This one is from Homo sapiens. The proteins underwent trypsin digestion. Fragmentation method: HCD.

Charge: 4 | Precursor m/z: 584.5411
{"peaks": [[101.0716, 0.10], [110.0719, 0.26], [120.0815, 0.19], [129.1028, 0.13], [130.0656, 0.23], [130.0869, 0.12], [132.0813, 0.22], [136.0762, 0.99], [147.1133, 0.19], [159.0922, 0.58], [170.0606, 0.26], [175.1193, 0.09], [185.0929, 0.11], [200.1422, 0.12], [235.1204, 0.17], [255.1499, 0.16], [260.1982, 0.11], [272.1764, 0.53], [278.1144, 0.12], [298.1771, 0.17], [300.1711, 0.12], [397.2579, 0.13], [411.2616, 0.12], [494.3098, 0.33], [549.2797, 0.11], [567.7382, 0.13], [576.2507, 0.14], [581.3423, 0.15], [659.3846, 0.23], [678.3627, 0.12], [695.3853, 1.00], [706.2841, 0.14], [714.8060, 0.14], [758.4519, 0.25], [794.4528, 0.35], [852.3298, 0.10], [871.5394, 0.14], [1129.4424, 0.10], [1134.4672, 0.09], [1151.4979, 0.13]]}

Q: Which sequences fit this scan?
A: WIQEHPEC[+57.0215]AYNLVNSPHLK (prob. 0.99)

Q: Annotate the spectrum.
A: y_6 (695.39) | imm Y (136.08) | imm W (159.09) | a_2 (272.18) | y_7 (794.45) | y_4 (494.31) | imm H (110.07) | y_1 (147.11) | int HP (235.12) | y_5 (581.34) | b_9²⁺ (576.25) | b_11²⁺ (714.81) | y_1-H2O (129.10) | b_9 (1151.50) | y_3 (397.26) | b_9-NH3²⁺ (567.74) | y_6-NH3 (678.36) | int YN (278.11) | b_2 (300.17) | y_1-NH3 (130.09) | y_2 (260.20) | int SP (185.09) | imm Q (101.07) | b_9-NH3 (1134.47)